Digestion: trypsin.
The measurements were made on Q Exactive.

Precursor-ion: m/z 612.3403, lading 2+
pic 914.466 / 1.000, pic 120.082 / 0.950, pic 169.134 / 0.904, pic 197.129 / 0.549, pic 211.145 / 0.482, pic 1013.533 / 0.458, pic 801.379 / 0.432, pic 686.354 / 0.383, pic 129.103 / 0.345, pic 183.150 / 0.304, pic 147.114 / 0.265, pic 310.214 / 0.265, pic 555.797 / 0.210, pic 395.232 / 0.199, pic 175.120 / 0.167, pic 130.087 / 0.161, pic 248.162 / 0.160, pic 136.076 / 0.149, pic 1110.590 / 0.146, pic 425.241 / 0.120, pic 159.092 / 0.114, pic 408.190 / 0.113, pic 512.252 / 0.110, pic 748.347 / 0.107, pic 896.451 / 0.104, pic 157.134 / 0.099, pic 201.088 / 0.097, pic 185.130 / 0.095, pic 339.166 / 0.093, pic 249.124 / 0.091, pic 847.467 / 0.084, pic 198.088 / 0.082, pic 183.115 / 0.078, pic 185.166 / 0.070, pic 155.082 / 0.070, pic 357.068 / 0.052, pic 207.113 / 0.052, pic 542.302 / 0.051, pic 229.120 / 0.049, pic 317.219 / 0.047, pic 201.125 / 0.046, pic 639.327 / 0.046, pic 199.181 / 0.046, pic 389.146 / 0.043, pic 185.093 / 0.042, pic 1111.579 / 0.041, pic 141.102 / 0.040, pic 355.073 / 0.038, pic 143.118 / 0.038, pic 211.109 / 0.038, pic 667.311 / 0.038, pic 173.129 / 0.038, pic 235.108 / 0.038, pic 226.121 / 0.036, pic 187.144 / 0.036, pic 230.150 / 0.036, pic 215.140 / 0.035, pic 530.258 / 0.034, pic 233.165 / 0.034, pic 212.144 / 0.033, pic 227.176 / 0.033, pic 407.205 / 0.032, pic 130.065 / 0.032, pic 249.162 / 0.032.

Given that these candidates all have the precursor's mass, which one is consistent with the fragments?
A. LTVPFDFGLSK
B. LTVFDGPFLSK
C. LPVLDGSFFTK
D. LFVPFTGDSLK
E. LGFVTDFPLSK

C; LPVLDGSFFTK. How many b and y ions match? 5 for A, 4 for B, 12 for C, 3 for D and 3 for E.

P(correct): 99%
Interpreted peaks: 120.082 -> Imm-F, 129.103 -> y1-H2O, 130.087 -> y1-NH3, 147.114 -> y1, 169.134 -> int(PV-CO), 183.150 -> a2, 197.129 -> int(PV), 201.125 -> int(LD-CO), 207.113 -> int(SF-CO), 211.145 -> b2, 229.120 -> int(LD), 230.150 -> y2-H2O, 235.108 -> int(SF), 248.162 -> y2, 249.124 -> int(FT), 310.214 -> b3, 395.232 -> y3, 425.241 -> int(PVLD), 542.302 -> y4, 555.797 -> y10++, 686.354 -> y6, 801.379 -> y7, 896.451 -> y8-H2O, 914.466 -> y8, 1013.533 -> y9, 1110.590 -> y10